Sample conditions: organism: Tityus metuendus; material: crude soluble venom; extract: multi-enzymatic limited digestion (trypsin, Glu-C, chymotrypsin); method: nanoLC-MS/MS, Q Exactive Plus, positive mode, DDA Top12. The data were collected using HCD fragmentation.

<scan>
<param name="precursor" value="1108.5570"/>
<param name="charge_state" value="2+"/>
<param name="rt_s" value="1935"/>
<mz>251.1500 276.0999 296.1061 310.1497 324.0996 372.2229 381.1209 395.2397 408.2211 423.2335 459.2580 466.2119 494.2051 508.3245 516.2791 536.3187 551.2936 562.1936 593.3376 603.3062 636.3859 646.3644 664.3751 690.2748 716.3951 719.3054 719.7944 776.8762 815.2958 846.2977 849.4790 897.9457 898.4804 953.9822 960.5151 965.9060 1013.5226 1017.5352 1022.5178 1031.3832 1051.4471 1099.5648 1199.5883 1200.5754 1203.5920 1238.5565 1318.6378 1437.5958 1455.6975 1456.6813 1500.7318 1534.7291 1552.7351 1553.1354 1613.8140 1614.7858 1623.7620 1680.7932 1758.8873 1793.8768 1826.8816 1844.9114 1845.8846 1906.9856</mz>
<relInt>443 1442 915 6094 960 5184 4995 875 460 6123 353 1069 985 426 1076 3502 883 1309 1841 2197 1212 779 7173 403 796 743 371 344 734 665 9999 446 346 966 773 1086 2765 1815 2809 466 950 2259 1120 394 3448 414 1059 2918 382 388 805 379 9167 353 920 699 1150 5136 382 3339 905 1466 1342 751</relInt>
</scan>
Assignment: TAHLIGAPHDGEGPFLSGSPGAK
Estimated probability: 99%
Theoretical neutral mass: 2215.1022 Da
Peak annotations: 251.15: internal HL | 310.15: b(3) | 372.22: y(4) | 395.24: a(4) | 423.23: b(4) | 459.26: y(5) | 508.32: a(5) | 516.28: y(6) | 536.32: b(5) | 593.34: b(6) | 603.31: y(7) | 636.39: a(7) | 646.36: b(7)-H2O | 664.38: b(7) | 716.40: y(8) | 776.88: y(16)^2 | 898.48: b(9) | 953.98: y(20)^2 | 960.52: y(10) | 1013.52: b(10) | 1017.54: y(11) | 1022.52: y(21)^2 | 1099.56: precursor-H2O^2 | 1199.59: b(12) | 1203.59: y(13) | 1318.64: y(14) | 1455.70: y(15) | 1500.73: b(15) | 1534.73: y(16)-H2O | 1552.74: y(16) | 1613.81: b(16) | 1623.76: y(17) | 1680.79: y(18) | 1793.88: y(19) | 1826.88: b(19)-H2O | 1844.91: b(19) | 1906.99: y(20)